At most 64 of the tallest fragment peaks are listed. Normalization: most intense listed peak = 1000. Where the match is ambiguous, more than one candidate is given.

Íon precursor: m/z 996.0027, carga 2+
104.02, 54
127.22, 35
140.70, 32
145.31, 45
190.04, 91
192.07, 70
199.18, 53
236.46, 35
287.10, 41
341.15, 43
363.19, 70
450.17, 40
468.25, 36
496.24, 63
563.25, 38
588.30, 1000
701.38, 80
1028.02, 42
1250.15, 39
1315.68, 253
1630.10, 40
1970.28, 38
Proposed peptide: unassigned

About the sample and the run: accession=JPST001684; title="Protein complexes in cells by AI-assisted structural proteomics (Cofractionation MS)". Source species: Bacillus subtilis subsp. subtilis str. 168. Sample conditions: strain: 168. The peptides come from proteins digested with trypsin. MS/MS acquired on Q Exactive.